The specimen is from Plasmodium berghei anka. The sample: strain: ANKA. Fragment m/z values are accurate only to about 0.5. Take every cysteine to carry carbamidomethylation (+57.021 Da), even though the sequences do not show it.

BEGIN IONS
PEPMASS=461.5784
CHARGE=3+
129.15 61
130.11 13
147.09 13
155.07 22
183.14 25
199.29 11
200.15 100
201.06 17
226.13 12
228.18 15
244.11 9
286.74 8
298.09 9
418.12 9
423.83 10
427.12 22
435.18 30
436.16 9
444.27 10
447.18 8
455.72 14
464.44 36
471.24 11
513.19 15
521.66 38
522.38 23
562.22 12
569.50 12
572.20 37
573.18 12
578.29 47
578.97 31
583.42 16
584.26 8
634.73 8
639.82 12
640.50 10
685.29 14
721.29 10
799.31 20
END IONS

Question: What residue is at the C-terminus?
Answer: Lysine, written K.

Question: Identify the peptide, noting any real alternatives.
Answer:
1. NLLDKNIHCQK | almost certain

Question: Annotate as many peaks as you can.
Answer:
147.09: y1 +K
435.18: y3 +CQ
572.20: y4 +H
286.74: y4^2
685.29: y5 +I
799.31: y6 +N
464.44: y7^2 +K
521.66: y8^2 +D
578.29: y9^2 +L
634.73: y10^2 +L
423.83: y10^3
228.18: b2 +NL
584.26: b5 +LDK
129.15: y1-H2O
418.12: y3-NH3
200.15: a2
436.16: y3 M+1
573.18: y4 M+1

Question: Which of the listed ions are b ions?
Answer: b2 and b5.

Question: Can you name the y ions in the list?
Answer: y1, y3, y4, y5, y6, y7, y8, y9 and y10.